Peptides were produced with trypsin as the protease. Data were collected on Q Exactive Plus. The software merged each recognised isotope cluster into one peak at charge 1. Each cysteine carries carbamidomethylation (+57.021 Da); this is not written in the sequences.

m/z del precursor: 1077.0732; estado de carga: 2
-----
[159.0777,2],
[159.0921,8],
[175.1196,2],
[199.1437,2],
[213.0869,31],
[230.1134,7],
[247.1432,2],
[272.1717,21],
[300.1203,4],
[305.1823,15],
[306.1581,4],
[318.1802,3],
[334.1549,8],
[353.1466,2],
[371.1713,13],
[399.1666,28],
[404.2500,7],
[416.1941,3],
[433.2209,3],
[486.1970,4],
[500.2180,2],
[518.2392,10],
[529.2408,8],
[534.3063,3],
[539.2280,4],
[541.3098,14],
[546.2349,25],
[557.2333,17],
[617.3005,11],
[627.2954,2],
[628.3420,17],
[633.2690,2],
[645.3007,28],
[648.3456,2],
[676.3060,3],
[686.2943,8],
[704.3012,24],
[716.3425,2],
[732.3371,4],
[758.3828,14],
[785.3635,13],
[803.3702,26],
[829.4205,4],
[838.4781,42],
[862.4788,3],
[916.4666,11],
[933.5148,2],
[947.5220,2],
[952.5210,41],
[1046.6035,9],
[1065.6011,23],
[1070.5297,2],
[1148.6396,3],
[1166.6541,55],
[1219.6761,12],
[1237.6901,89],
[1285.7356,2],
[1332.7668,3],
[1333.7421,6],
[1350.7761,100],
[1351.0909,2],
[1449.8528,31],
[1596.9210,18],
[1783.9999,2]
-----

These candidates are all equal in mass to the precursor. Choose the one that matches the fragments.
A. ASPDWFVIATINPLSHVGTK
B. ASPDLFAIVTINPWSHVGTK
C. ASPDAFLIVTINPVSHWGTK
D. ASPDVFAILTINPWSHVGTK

Select A (ASPDWFVIATINPLSHVGTK).

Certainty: very strong
Matched peaks:
159.0777	b2
159.0921	W immonium
213.0869	int. PD
247.1432	int. FV
300.1203	int. SPD
305.1823	y3
306.1581	int. WF-CO
334.1549	int. WF
353.1466	b4-H2O
399.1666	int. PDW
404.2500	y4
433.2209	int. WFV
486.1970	int. SPDW
529.2408	a5
534.3063	int. PLSHV
539.2280	b5-H2O
541.3098	y5
546.2349	int. PDWF
557.2333	b5
628.3420	y6
645.3007	int. PDWFV
676.3060	a6
686.2943	b6-H2O
704.3012	b6
758.3828	int. PDWFVI
785.3635	b7-H2O
803.3702	b7
838.4781	y8
916.4666	b8
952.5210	y9
1065.6011	y10
1070.5297	b10-H2O
1148.6396	y11-H2O
1166.6541	y11
1219.6761	y12-H2O
1237.6901	y12
1332.7668	y13-H2O
1333.7421	y13-NH3
1350.7761	y13
1449.8528	y14
1596.9210	y15